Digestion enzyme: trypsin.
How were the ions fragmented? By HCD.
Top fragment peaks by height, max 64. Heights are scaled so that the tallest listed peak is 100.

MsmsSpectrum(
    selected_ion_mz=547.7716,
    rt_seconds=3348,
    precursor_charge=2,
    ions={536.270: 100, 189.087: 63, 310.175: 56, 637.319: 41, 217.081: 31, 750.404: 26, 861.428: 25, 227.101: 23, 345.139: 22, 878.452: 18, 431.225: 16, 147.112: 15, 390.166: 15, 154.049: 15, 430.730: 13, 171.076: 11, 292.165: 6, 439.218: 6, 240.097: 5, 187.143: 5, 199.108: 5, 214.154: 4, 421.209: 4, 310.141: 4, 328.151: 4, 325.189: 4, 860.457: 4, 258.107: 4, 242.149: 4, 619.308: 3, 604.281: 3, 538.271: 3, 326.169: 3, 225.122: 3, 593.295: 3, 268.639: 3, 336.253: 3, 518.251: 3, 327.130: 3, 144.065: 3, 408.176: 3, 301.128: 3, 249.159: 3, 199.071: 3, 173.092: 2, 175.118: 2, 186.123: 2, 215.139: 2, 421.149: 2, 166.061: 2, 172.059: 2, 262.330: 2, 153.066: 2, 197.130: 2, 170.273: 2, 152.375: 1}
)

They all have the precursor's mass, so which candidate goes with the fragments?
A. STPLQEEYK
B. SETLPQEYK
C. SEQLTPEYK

Option C. Matched b and y ion counts: 4 for A, 5 for B and 10 for C.

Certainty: 99%
Marked peaks:
y1 147.11
y2 310.18
y3 439.22
y4 536.27
y4²⁺ 268.64
y5 637.32
y6 750.40
y7 878.45
b2 217.08
b3 345.14
y2-H2O 292.17
y3-H2O 421.21
y5-H2O 619.31
y7-H2O 860.46
y7-NH3 861.43
y7-H2O²⁺ 430.73
y7-NH3²⁺ 431.23
b2-H2O 199.07
b3-H2O 327.13
a2 189.09
internal LT-CO 187.14
internal LT-H2O 197.13
internal TP 199.11
internal QL-CO 214.15
internal LT 215.14
internal PE 227.10
internal EQ-H2O 240.10
internal QL 242.15
internal EQ 258.11
internal TPE-H2O 310.14
internal TPE 328.15
internal PEY 390.17